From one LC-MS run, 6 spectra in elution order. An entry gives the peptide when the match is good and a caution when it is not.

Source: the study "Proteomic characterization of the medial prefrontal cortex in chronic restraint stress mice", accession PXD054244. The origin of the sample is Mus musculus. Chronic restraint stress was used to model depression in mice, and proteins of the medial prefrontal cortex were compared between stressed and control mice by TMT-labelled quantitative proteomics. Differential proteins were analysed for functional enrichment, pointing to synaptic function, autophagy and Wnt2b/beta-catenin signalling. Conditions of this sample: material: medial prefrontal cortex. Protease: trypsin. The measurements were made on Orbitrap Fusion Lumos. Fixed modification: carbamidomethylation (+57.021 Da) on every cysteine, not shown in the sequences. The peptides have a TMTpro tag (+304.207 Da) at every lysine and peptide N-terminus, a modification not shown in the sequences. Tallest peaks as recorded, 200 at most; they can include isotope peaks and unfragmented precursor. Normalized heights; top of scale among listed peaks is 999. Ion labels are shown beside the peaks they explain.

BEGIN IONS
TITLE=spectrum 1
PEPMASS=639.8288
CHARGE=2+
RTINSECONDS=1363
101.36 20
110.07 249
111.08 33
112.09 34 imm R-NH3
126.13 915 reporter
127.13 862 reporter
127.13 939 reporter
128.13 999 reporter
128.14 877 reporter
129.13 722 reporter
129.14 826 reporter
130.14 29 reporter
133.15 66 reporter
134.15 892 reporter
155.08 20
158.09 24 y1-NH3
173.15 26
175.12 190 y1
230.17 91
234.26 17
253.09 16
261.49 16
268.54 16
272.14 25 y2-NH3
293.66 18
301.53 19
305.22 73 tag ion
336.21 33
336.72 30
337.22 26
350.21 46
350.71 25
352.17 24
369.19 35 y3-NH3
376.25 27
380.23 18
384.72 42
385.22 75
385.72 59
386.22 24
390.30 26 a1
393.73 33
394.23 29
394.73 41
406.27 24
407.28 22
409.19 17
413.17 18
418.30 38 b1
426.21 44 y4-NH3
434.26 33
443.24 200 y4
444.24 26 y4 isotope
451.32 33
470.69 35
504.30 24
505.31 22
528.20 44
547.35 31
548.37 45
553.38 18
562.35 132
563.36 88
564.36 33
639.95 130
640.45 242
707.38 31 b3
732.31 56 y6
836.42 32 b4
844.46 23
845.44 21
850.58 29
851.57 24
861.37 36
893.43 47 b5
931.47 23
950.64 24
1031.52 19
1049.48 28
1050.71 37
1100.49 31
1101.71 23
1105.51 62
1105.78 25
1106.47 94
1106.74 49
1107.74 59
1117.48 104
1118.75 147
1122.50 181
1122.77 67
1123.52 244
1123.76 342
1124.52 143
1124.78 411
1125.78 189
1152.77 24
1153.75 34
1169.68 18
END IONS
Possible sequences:
* IECEGPNR (more likely than not)

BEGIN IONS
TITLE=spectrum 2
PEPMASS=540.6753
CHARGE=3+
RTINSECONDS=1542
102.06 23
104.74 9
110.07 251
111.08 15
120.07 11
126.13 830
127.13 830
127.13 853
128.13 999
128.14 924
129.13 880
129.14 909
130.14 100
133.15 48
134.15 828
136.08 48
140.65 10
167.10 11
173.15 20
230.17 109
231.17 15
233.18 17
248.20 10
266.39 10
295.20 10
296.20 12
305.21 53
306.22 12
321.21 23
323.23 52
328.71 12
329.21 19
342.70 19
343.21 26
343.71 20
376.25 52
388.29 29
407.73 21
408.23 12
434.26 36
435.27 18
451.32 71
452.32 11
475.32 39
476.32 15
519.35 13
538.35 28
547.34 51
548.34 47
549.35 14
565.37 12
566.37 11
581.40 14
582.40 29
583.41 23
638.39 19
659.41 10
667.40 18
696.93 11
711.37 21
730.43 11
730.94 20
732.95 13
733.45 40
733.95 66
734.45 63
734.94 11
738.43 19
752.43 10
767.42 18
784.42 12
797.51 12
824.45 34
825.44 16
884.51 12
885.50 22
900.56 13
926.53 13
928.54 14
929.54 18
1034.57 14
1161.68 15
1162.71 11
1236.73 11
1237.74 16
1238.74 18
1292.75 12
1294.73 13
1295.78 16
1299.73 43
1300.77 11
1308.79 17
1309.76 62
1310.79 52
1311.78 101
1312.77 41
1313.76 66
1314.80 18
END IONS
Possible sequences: none found

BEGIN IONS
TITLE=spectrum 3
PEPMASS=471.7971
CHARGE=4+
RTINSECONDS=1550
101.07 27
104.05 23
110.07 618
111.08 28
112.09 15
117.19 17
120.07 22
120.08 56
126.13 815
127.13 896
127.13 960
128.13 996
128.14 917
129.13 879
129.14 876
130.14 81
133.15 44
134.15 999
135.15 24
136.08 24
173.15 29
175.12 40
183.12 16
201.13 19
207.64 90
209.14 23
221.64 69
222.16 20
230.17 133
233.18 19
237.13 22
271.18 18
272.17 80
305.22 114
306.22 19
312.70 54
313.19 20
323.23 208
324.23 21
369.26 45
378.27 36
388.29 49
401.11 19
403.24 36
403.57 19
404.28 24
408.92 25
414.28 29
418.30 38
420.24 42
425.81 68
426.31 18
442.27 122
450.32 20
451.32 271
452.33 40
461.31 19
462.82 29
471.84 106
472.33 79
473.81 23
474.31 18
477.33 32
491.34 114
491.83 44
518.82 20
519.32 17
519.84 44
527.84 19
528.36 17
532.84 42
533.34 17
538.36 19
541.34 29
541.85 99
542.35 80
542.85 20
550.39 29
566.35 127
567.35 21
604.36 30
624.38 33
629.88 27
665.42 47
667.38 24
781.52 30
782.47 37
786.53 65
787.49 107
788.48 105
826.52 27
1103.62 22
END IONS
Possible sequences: no confident match

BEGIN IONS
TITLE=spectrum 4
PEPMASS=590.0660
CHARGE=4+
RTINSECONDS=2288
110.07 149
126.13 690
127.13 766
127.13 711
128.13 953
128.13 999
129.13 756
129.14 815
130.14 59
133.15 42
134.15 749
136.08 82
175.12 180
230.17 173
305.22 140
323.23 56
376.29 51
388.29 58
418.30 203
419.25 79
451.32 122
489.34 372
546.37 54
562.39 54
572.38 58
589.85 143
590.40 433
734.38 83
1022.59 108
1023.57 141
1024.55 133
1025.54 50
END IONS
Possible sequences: not identified

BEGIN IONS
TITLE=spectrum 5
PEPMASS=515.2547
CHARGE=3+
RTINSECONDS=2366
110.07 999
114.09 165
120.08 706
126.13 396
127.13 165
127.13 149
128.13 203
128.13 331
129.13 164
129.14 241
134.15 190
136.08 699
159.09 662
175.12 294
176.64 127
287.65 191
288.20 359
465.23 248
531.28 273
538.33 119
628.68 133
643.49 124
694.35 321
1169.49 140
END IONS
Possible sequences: unidentified

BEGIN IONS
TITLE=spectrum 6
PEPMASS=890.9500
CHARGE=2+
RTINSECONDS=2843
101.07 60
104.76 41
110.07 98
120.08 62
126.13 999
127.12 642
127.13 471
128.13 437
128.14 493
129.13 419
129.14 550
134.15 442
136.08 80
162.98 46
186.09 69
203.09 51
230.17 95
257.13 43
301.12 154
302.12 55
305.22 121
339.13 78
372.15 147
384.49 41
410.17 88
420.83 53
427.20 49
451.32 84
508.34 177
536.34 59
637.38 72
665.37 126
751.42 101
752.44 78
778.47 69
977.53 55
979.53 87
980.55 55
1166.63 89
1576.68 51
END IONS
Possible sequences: no reliable match